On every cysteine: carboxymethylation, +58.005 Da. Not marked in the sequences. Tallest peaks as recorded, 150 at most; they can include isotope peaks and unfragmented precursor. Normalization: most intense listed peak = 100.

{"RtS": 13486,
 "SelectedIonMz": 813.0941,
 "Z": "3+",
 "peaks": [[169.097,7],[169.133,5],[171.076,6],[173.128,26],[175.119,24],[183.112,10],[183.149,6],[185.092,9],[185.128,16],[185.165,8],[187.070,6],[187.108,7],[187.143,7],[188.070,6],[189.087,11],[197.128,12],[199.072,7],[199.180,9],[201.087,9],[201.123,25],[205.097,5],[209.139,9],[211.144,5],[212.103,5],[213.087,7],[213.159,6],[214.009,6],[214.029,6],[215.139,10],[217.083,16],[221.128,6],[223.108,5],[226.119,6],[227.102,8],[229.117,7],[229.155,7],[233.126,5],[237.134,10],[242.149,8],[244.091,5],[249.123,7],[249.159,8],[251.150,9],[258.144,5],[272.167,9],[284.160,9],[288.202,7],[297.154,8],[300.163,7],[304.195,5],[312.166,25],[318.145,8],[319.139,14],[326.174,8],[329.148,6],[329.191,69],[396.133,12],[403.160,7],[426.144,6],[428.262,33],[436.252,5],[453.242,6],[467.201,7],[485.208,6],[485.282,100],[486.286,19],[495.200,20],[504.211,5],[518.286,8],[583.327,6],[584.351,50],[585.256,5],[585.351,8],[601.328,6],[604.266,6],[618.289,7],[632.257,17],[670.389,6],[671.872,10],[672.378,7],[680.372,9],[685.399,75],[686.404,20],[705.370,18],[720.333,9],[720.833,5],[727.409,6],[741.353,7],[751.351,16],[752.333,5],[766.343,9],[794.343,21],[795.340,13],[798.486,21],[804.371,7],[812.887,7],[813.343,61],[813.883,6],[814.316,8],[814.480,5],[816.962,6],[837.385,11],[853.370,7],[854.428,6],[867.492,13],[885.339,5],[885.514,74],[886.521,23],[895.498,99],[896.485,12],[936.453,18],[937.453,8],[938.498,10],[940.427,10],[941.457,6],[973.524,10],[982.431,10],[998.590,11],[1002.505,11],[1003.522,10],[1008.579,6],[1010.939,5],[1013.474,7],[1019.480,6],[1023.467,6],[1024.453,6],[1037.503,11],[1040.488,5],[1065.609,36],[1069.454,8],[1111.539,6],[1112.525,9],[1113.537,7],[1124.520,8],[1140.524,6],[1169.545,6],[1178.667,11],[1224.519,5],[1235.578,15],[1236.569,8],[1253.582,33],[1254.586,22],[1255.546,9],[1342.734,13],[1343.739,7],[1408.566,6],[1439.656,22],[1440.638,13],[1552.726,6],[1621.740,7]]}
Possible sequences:
  ALSPEMHAVTSEWISLTVGVPGR (prob. 0.99)
Modified residues: none
Formula: C108H173N29O33S
Mass error: +5.5 ppm
Bonds covered: 16 of 22
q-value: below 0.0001
Peak identities:
169.133,internal VP-CO
171.076,internal TS-H2O
173.128,internal LS-CO
175.119,y1
183.112,internal LS-H2O
185.092,internal SP
185.128,b2
187.143,internal LT-CO
189.087,internal TS
197.128,internal VP
199.072,internal SE-H2O
201.123,internal LS
215.139,internal LT
217.083,internal SE
227.102,internal PE
258.144,internal TVG
284.160,y6-NH3^2
312.166,y3-NH3
329.191,y3
403.160,internal SEW
428.262,y4
485.282,y5
486.286,y5 13C
495.200,internal PEMH
504.211,internal TSEW
584.351,y6
585.351,y6 13C
618.289,b12-H2O^2
685.399,y7
686.404,y7 13C
720.333,b13^2
720.833,b13^2 13C
766.343,b7
798.486,y8
837.385,b8
867.492,y9-H2O
885.514,y9
886.521,y9 13C
896.485,y17-NH3^2
936.453,b9
937.453,b9 13C
998.590,y10
1019.480,b10-H2O
1037.503,b10
1124.520,b11
1235.578,b12-H2O
1253.582,b12
1254.586,b12 13C
1439.656,b13
1552.726,b14
1621.740,b15-H2O

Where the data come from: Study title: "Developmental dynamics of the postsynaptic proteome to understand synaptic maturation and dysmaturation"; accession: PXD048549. The study's record names Callithrix jacchus and Mus musculus. Conditions of this sample: health: normal; time: adult; extract: postsynaptic density fraction. Digestion of the proteins employed trypsin. Instrument used: Q Exactive HF-X. Fragmentation used: HCD.